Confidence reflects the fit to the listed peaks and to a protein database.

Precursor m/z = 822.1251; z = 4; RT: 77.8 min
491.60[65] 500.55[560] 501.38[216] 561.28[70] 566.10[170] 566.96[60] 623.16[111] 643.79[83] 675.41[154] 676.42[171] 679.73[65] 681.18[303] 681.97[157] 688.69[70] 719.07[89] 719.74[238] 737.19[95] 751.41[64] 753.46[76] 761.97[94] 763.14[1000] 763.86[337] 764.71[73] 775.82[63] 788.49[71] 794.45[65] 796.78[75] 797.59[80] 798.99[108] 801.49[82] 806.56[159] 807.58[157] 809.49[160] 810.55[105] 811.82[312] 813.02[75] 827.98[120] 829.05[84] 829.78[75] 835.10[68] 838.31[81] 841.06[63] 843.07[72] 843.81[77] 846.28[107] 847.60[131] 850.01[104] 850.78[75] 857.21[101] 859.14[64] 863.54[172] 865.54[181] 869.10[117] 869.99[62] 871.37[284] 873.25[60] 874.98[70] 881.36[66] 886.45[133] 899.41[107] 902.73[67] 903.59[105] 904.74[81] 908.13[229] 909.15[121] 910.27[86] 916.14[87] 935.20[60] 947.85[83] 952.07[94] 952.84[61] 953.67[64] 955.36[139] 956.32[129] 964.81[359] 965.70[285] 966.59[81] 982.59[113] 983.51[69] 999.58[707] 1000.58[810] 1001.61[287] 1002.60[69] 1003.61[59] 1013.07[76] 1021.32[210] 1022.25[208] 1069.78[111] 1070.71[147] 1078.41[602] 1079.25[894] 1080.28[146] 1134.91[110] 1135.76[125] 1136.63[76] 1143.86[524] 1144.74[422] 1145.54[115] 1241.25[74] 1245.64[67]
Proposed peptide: ADN(+0.98)NFN(+0.98)KEQQNAFYEILNMPNLNEEQR (0.10); or ADNN(+0.98)FN(+0.98)KEQQNAFYEILNMPNLNEEQR (0.10); or ADN(+0.98)N(+0.98)FNKEQQNAFYEILNMPNLNEEQR (0.10); or ADNNFNKEQQN(+0.98)AFYEILNMPN(+0.98)LNEEQR (0.10)
The fragments leave the site open.
Precursor neutral mass: 3284.471 Da
Ions assigned (first sequence): y4 (561.28), y5 (675.41), y6 (788.49), y8 (999.58), y8²⁺ (500.55), b14²⁺ (843.81), b16²⁺ (964.81), b18²⁺ (1078.41), b19²⁺ (1143.86)

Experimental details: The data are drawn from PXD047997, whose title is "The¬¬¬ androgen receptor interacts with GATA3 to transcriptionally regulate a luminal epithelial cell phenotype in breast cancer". The sample originates from Homo sapiens. Experimental condition: material: breast cancer cell line chromatin; extract: chromatin immunoprecipitation (RIME). Proteolysis was carried out with trypsin. The instrument was LTQ Orbitrap Velos, and the fragmentation method was CID. Fragment m/z values are accurate only to about 0.5.